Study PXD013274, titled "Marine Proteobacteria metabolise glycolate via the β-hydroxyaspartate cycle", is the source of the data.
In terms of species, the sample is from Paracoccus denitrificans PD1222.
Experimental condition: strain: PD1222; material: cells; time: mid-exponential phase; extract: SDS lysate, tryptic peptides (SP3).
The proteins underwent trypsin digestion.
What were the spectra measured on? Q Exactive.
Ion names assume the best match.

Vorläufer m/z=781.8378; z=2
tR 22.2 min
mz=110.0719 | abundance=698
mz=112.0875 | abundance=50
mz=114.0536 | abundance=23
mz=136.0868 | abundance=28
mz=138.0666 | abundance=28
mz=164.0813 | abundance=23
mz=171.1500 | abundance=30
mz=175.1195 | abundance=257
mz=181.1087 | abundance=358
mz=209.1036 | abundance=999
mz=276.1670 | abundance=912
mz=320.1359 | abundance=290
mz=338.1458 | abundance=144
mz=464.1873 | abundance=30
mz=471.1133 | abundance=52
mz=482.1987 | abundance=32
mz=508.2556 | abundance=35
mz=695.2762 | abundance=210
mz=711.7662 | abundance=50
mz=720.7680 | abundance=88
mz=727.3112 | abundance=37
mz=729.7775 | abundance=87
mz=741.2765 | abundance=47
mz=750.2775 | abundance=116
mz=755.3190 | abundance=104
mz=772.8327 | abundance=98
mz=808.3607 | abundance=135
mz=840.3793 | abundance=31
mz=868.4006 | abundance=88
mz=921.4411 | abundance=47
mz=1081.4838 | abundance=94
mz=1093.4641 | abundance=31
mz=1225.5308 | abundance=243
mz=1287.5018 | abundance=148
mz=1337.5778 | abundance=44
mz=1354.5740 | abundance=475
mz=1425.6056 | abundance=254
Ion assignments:
ion	m/z
b2	209.1036
y2	276.1670
imm H	110.0719
y12	1354.5740
a2	181.1087
b3-H2O	320.1359
y1	175.1195
y13	1425.6056
y11	1225.5308
y6	695.2762
b12	1287.5018
b3	338.1458
y7	808.3607
b7	755.3190
precursor-H2O^2+	772.8327
y9	1081.4838
b8	868.4006
imm R-NH3	112.0875
y8	921.4411
b5	482.1987
b5-H2O	464.1873
Candidates:
1. HAEGSC(+57.02)LISC(+57.02)GDTR, confident
PTMs: carbamidomethylation on C6 and carbamidomethylation on C10
Molecular formula: C60H99N21O24S2
Calculated mass: 1561.6613 Da
Mass error: -0.2 ppm
Explained intensity: 88%
Backbone bonds with an ion: 9 of 13
Neutral mass: 1561.661 Da
Order not fixed by the main ion series: G4-S5, S9-D12